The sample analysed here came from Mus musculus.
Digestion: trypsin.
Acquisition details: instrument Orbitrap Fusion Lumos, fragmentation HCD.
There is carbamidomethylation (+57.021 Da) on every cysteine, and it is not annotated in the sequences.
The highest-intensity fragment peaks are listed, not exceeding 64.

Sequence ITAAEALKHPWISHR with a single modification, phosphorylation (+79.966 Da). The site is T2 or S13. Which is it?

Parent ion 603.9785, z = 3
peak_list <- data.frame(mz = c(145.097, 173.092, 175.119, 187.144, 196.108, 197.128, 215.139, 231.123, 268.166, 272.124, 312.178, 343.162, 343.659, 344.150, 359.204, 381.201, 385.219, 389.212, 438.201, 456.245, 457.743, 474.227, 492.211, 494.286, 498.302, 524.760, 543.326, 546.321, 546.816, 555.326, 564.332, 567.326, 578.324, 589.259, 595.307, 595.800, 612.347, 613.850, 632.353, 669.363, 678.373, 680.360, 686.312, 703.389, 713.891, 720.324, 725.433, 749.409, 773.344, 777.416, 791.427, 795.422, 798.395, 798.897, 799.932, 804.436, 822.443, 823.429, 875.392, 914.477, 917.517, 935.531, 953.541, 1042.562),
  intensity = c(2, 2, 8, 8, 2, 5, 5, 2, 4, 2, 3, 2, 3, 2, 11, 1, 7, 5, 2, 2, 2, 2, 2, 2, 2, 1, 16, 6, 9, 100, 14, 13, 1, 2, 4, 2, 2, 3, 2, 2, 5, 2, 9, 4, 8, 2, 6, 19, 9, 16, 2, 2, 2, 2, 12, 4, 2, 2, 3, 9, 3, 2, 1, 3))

Agreement with b2 at 215.139, y6 at 875.392 and b9 at 935.531 is found for S13 but not for T2. The modification sits at S13, so the peptide is ITAAEALKHPWIS(ph)HR.

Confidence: firm, 99%
Fragment matches: 749.409 y13-98^2+ | 777.416 y6-98 | 799.932 y14-98^2+ | 914.477 y7-98 | 175.119 y1 | 187.144 a2 | 713.891 y12-98^2+ | 215.139 b2 | 678.373 y11-98^2+ | 389.212 y6-98^2+ | 197.128 b2-18 | 268.166 b3-18 | 613.850 y10-98^2+ | 312.178 y2 | 917.517 b9-18 | 1042.562 y8-98 | 875.392 y6 | 272.124 int. AAE | 494.286 y4-98 | 935.531 b9 | 680.360 y5-98 | 343.162 int. AAEA | 798.897 y13^2+ iso1 | 438.201 y6^2+ | 457.743 y7-98^2+ | 798.395 y13^2+ | 578.324 y9-98^2+ | 381.201 y3-98